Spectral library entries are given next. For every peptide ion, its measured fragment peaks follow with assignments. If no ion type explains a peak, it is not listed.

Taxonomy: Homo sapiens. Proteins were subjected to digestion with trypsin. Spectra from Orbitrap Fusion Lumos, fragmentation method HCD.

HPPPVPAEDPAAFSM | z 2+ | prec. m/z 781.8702
```
110.071 [12] [immonium H]
120.081 [100] [immonium F]
141.102 [13] [PA-28 internal]
143.082 [12] [AA internal]
150.059 [29] [y1]
169.097 [24] [PA internal]
207.113 [22] [FS-28 internal]
235.108 [25] [FS internal]
235.119 [24] [b2]
237.091 [62] [y2]
240.134 [22] [PAA internal]
284.124 [14] [DPA internal]
294.181 [11] [PPV internal]
298.140 [10] [PAE internal]
306.145 [8] [AFS internal]
314.162 [23] [b3-18]
355.161 [9] [DPAA internal]
366.149 [9] [y3-18]
384.159 [8] [y3]
391.234 [34] [PPPV internal]
413.167 [49] [PAED internal]
470.732 [7] [b9(2+)]
510.288 [7] [b5-18]
519.256 [59] [b10(2+)]
528.294 [42] [b5]
554.775 [24] [b11(2+)]
581.257 [10] [PAEDPA internal]
590.296 [12] [b12(2+)]
696.385 [8] [b7]
825.427 [16] [b8]
922.443 [28] [b9-18]
940.453 [94] [b9]
1108.540 [21] [b11]
1109.546 [26] [b11 isotope]
1151.585 [10] [a12]
1161.568 [11] [b12-18]
1179.580 [67] [b12]
1326.650 [12] [b13]
```
Certainty: 99%

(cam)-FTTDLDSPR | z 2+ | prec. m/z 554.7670
```
120.081 [8] [immonium F]
175.119 [5] [y1]
177.102 [100] [a1]
185.092 [2] [SP internal]
255.145 [8] [y2-17]
272.172 [5] [y2]
278.150 [12] [a2]
288.135 [7] [b2-18]
306.145 [9] [b2]
342.177 [2] [y3-17]
359.204 [32] [y3]
389.182 [3] [b3-18]
407.193 [2] [b3]
474.232 [13] [y4]
522.220 [3] [b4]
587.316 [31] [y5]
702.343 [26] [y6]
785.380 [4] [y7-18]
803.391 [97] [y7]
886.429 [5] [y8-18]
904.439 [40] [y8]
```
Certainty: 85%

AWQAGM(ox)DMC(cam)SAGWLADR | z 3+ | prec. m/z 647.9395
```
133.043 [13] [immonium C(cam)]
159.092 [32] [immonium W]
175.119 [27] [y1]
200.103 [4] [QA internal]
216.113 [5] [GW-28 internal]
230.130 [14] [a2]
244.108 [10] [GW internal]
258.124 [29] [b2]
290.146 [9] [y2]
315.146 [6] [WQ internal]
320.091 [9] [GM(ox)D internal]
322.163 [4] [y5-17(2+)]
344.157 [4] [y3-17]
361.183 [39] [y3]
386.182 [18] [b3]
391.128 [7] [AGM(ox)D internal]
457.216 [8] [b4]
474.268 [57] [y4]
660.347 [29] [y5]
661.279 [4] [b6]
717.369 [100] [y6]
776.304 [32] [b7]
788.406 [34] [y7]
875.438 [53] [y8]
907.344 [8] [b8]
1035.469 [32] [y9]
1166.513 [4] [y10]
1281.537 [4] [y11]
```
Certainty: 99%